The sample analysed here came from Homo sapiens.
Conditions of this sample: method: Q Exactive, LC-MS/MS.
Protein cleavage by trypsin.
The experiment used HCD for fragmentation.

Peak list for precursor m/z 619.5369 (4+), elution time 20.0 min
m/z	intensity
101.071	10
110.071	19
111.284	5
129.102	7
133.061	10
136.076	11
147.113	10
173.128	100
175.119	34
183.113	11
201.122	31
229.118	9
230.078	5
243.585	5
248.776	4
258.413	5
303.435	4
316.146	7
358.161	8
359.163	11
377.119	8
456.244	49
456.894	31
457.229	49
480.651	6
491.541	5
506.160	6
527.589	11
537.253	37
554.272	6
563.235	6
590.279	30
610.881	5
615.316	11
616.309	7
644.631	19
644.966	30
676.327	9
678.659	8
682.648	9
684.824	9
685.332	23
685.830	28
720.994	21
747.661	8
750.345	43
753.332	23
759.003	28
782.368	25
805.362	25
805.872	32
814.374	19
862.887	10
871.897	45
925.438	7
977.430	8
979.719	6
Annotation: H immonium (110.07); Y immonium (136.08); a(2) (173.13); y(1) (175.12); b(2)-H2O (183.11); b(2) (201.12); b(3) (316.15); y(7)²⁺ (456.24); y(11)³⁺ (456.89); y(11)³⁺ isotope (457.23); y(11)-NH3²⁺ (676.33); y(17)³⁺ (682.65); y(19)³⁺ (759.00); b(17)-H2O²⁺ (977.43)
Interpretation: SLDNN[Deamidated]YSTPNERGDHNRTLDR [30%]; or SLDN[Deamidated]NYSTPNERGDHNRTLDR [25%]; or SLDNNYSTPN[Deamidated]ERGDHNRTLDR [25%]; or SLDNNYSTPNERGDHN[Deamidated]RTLDR [10%]
Positional isomers that this scan does not fully resolve.
Protein match: Catenin delta-1 (CTNND1, O60716); Species: Homo sapiens; Precursor neutral mass: 2474.118 Da